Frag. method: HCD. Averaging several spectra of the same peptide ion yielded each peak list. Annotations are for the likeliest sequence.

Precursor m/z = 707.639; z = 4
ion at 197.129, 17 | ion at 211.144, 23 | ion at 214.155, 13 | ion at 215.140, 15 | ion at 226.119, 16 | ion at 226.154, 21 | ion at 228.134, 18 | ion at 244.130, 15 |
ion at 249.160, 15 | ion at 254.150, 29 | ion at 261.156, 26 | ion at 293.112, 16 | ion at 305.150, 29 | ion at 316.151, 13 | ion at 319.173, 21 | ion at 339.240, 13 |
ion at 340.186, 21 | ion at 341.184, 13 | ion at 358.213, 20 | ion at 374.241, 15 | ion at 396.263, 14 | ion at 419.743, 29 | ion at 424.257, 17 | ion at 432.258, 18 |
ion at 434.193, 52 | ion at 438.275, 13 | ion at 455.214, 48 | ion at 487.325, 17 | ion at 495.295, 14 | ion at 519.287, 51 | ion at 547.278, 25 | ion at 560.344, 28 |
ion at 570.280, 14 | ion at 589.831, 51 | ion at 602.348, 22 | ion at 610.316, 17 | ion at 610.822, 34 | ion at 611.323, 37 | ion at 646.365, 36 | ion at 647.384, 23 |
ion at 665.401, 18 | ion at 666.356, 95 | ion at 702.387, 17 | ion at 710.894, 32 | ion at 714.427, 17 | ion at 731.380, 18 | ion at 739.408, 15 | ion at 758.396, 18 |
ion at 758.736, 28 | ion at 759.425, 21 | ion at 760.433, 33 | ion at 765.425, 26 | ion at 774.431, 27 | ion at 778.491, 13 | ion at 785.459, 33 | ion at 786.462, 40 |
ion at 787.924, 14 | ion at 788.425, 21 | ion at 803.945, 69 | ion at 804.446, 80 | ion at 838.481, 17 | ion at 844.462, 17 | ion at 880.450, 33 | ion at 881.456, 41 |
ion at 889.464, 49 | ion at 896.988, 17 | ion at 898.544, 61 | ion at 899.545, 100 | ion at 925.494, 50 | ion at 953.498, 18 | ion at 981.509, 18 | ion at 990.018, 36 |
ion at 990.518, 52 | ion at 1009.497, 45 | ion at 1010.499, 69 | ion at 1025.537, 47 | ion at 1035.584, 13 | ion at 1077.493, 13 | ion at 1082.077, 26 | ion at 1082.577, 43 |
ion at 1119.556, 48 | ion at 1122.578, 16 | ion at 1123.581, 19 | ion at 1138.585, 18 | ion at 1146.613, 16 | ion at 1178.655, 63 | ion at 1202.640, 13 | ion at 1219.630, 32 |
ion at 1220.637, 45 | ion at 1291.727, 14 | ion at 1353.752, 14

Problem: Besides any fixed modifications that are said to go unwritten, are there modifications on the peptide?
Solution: No, there is none to report.

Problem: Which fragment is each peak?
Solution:
261.156  y2+ +NK
374.241  y3+ +L
487.325  y4+ +I
602.348  y5+ +D
739.408  y6+ +H
838.481  y7+ +V
419.743  y7++
953.498  y8+ +D
1178.655  y10+ +PK
589.831  y10++
1291.727  y11+ +L
646.365  y11++
710.894  y12++ +E
760.433  y13++ +V
803.945  y14++ +S
896.988  y15++ +W
925.494  y16++ +G
990.018  y17++ +E
1025.537  y18++ +A
1082.077  y19++ +I
1202.640  y21++ +LQ
228.134  b3+ +GLG
424.257  b5+ +PV
665.401  b7+ +LQ
778.491  b8+ +I
1035.584  b11+ +AEG
244.130  y2-NH3+
702.387  y12-NH3++
981.509  y17-NH3++
647.384  b7-H2O+
396.263  a5+
254.150  int(GPV)
316.151  int(SVE)
339.240  int(LPK)
340.186  int(ELP)
341.184  int(PKD)
438.275  int(PVLQ)
804.446  y14++ iso1
990.518  y17++ iso1
1082.577  y19++ iso1

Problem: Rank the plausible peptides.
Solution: GLGPVLQIAEGWSVELPKDVHDILNK (99%)

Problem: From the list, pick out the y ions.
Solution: y2, y3, y4, y5, y6, y7, y8, y10, y11, y12, y13, y14, y15, y16, y17, y18, y19 and y21.

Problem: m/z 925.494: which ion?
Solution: The m/z 925.494 peak is y16++, meaning the last 16 residues (GWSVELPKDVHDILNK), charge 2+.

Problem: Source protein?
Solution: L-fucose isomerase (fucI, P69922), residues 468 to 493.